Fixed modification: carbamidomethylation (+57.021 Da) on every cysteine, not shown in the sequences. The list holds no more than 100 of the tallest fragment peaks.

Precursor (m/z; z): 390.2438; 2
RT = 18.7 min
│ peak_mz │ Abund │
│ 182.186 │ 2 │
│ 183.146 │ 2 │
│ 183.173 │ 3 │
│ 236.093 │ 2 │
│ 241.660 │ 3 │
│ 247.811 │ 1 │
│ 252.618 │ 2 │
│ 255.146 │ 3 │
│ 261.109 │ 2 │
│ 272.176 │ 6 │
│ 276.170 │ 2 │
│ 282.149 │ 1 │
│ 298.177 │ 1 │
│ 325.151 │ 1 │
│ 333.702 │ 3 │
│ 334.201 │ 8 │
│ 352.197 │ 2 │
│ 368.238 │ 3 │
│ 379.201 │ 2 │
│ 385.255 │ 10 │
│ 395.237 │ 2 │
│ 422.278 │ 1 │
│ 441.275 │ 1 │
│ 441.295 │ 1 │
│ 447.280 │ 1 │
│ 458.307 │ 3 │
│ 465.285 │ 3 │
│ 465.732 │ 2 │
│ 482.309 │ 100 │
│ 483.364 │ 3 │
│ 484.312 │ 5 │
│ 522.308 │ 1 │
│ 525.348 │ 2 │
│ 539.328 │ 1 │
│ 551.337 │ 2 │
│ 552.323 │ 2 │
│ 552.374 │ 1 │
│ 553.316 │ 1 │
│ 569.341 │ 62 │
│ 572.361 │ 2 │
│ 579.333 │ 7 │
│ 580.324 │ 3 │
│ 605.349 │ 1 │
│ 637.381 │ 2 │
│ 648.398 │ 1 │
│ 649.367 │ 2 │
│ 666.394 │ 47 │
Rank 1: IPSPLPR
Confidence: 0.99
Modifications: none; Chemical formula: C36H62N10O9; Calculated monoisotopic mass: 778.4701 Da; Mass error: +3.7 ppm; Share of listed intensity explained: 78%; Bond coverage: 5 of 6; Precursor neutral mass: 778.473 Da; Residues whose order the peaks leave open: P6-R7
Peak labels:
ion	m/z
y4	482.31
y5	569.34
y6	666.39
y3	385.26
y2	272.18
y2-17	255.15
y6^2	333.70
y4^2	241.66
y4-17	465.29
y6-17	649.37
a2	183.15
y5-18	551.34
y5-18^2	276.17
y5-17	552.32
b3	298.18

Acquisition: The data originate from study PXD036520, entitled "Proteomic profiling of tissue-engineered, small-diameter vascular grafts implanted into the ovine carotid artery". The sample derives from Ovis aries. Protein cleavage by trypsin. Measurements were performed with timsTOF Pro as the instrument.